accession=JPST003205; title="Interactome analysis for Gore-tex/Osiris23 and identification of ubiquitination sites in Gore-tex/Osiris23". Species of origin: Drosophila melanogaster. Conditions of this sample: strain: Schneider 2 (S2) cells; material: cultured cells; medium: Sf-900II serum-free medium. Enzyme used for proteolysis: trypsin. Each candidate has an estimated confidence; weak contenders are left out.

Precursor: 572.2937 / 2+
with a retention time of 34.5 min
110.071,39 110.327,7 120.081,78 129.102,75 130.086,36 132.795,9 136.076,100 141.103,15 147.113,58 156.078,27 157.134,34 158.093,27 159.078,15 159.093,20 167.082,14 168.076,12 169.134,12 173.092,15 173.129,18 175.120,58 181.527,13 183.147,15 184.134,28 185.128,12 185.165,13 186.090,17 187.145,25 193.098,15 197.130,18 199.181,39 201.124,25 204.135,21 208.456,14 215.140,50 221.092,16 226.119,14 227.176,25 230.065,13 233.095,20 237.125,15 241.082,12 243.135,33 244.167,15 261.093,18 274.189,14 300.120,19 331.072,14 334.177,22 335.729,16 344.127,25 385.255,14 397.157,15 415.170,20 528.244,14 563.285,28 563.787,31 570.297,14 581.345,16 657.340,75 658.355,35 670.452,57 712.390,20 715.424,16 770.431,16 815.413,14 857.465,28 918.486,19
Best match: QGTSISFFTR
Est. probability: 99%
Molecular formula: C51H78N14O16
Theoretical neutral mass: 1142.5720 Da
Cleavages seen: 6 of 9
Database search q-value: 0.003
Species: Drosophila melanogaster
Measured neutral mass: 1142.573 Da
Residues the ladder does not order: Q1-G2, F7-T9
Peaks accounted for: 120.081 Imm-F, 158.093 a2, 168.076 b2-H2O, 175.120 y1, 186.090 b2, 563.285 precursor-H2O++, 563.787 precursor-NH3++, 570.297 y4, 657.340 y5, 770.431 y6, 857.465 y7